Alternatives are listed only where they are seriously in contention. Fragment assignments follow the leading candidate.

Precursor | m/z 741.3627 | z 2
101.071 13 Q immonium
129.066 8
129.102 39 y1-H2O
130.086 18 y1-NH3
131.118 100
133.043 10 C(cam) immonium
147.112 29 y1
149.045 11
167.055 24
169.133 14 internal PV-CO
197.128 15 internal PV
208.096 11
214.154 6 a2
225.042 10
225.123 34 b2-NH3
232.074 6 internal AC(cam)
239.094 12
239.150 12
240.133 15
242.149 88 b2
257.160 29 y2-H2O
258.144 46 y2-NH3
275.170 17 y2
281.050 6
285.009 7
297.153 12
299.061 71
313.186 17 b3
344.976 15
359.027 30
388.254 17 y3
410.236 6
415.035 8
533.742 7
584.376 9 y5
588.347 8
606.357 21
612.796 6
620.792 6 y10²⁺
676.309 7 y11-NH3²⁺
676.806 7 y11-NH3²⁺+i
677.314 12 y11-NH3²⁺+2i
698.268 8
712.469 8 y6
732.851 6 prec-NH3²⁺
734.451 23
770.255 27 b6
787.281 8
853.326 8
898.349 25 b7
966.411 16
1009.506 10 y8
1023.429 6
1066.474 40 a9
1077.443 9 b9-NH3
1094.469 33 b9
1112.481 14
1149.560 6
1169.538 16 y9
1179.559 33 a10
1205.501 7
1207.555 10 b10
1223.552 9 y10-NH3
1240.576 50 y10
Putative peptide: LQAC(cam)C(cam)DKPVLQK + a sodium ion in place of a proton (+21.982 Da) (site open)
Probability correct: 90%
Source protein: Albumin (Alb, P02770) | Position in protein: 299-310 | Species: Rattus norvegicus

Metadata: The sample originates from Rattus norvegicus. For digestion, trypsin was used.